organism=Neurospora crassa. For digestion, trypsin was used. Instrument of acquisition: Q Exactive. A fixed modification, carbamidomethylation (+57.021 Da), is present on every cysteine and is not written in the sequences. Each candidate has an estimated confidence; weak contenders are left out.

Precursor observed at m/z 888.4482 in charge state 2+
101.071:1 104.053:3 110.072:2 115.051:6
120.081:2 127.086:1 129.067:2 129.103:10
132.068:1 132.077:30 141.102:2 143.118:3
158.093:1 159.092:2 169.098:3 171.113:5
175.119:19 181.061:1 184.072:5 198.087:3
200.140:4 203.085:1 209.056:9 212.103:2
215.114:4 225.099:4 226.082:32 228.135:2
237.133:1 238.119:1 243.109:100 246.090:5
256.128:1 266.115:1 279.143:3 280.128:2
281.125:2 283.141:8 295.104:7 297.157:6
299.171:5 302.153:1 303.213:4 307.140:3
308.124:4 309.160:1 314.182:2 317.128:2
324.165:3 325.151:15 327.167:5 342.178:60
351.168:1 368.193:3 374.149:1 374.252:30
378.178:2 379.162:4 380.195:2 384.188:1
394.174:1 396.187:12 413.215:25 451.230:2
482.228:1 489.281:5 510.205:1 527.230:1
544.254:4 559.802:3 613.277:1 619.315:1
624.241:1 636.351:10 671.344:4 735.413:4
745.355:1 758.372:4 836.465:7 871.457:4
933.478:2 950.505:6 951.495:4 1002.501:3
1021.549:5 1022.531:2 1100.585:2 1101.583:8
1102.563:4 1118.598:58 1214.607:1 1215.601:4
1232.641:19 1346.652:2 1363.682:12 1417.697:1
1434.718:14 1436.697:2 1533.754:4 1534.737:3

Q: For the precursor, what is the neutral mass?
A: Take the m/z, subtract 1.00728, multiply what remains by 2, and you get 1774.882 Da.

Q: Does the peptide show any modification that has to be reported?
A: No.

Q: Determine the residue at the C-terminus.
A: Arginine [R].

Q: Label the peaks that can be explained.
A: y1 at 175.119 | y2 at 303.213 | y3 at 374.252 | y4 at 489.281 | y5 at 636.351 | y6 at 735.413 | y7 at 836.465 | y8 at 950.505 | y9 at 1021.549 | y10 at 1118.598 | y10^2+ at 559.802 | y11 at 1232.641 | y12 at 1363.682 | y13 at 1434.718 | b2 at 243.109 | b3 at 342.178 | b4 at 413.215 | b5 at 544.254 | y1-NH3 at 158.093 | y5-NH3 at 619.315 | y8-NH3 at 933.478 | y10-H2O at 1100.585 | y12-NH3 at 1346.652 | y13-NH3 at 1417.697 | b2-H2O at 225.099 | b2-NH3 at 226.082 | b3-H2O at 324.165 | b3-NH3 at 325.151 | b4-NH3 at 396.187 | b5-NH3 at 527.230 | a2 at 215.114 | a3 at 314.182 | internal PA-CO at 141.102 | internal VA-CO at 143.118 | internal PA at 169.098 | internal VA at 171.113 | internal AK at 200.140 | internal AM at 203.085 | internal NP at 212.103 | internal QV at 228.135 | internal MN at 246.090 | internal NPA at 283.141 | internal QVA at 299.171 | internal VAM at 302.153 | internal AMN at 317.128 | internal PANT at 384.188 | Q immonium at 101.071 | M immonium at 104.053 | F immonium at 120.081

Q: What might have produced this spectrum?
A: {"NQVAMNPANTVFDAKR": "99%"}

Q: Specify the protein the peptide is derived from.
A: Heat shock 70 kDa protein (hsps-1, Q01233), residues 55 to 70.

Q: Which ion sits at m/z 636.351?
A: At m/z 636.351: y5, corresponding to the last 5 residues (FDAKR), charge 1+.

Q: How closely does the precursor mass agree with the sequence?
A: The calculated value is m/z 888.4465, and the resulting error is +1.9 ppm.

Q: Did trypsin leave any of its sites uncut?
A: 1, on the C-terminal side of K15.